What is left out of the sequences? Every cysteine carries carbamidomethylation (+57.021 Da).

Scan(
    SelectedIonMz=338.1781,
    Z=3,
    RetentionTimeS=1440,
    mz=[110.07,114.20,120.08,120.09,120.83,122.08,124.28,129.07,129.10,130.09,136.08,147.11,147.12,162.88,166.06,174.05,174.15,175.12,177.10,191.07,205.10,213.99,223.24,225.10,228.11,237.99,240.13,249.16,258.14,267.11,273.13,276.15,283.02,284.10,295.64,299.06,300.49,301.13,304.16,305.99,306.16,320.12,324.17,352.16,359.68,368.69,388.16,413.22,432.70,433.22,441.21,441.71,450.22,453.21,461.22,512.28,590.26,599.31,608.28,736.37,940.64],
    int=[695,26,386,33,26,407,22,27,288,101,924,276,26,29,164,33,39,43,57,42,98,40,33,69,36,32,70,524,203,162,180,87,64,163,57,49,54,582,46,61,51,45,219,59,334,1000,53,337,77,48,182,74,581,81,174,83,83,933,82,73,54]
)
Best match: LYHSVHEK 99%
Modified residues: none | Molecular formula: C46H69N13O13 | Precursor mass error: -1.3 ppm | Explained intensity: 76% | Bond coverage: 7 of 7 | Neutral mass: 1011.512 Da
Peak identities:
147.11 y1
276.15 y2
413.22 y3
512.28 y4
599.31 y5
736.37 y6
368.69 y6^2
450.22 y7^2
300.49 y7^3
129.10 y1-H2O
130.09 y1-NH3
258.14 y2-H2O
359.68 y6-H2O^2
441.21 y7-H2O^2
441.71 y7-NH3^2
249.16 a2
225.10 int HS
267.11 int HE
273.13 int YH-CO
301.13 int YH
306.16 int HSV-H2O
324.17 int HSV
388.16 int YHS
453.21 int SVHE
461.22 int HSVH
110.07 imm H
136.08 imm Y

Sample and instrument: The sample comes from Homo sapiens. Precursor fragmentation: HCD.